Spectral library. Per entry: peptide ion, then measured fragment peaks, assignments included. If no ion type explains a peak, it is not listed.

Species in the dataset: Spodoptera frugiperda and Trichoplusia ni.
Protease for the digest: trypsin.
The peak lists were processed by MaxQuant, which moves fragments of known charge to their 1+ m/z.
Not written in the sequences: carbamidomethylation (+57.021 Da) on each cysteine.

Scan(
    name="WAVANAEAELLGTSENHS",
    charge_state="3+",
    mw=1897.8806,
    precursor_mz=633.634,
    mz=np.array([159.092, 171.112, 186.087, 201.087, 225.098, 230.130, 243.109, 252.109, 258.124, 357.149, 357.193, 386.166, 428.227, 468.187, 486.195, 525.245, 542.276, 573.226, 596.284, 613.309, 656.264, 674.274, 713.286, 714.276, 725.327, 731.296, 742.352, 796.360, 813.387, 826.371, 844.379, 914.435, 924.428, 925.410, 939.445, 940.435, 942.433, 957.460, 1038.493, 1055.521, 1086.508, 1157.542]),
    rel=np.array([59, 23, 24, 97, 36, 54, 127, 34, 146, 104, 45, 43, 34, 32, 38, 38, 51, 160, 73, 71, 25, 165, 225, 189, 106, 999, 161, 93, 133, 56, 367, 27, 28, 198, 39, 27, 448, 87, 48, 140, 23, 24]),
    assignment=["imm(W)", "internal AV", "internal AN", "internal AE", "y2-18", "a2", "y2", "internal NH", "b2", "y3", "b3", "internal ANAE", "b4", "y4-18", "y4", "b5-17", "b5", "y5", "b6-17", "b6", "y6-18", "y6", "y7-18", "y7-17", "b7-17", "y7", "b7", "b8-17", "b8", "y8-18", "y8", "a9", "b9-18", "b9-17", "y9-18", "y9-17", "b9", "y9", "b10-17", "b10", "y10", "y11"]
)
Confidence in the match: near certain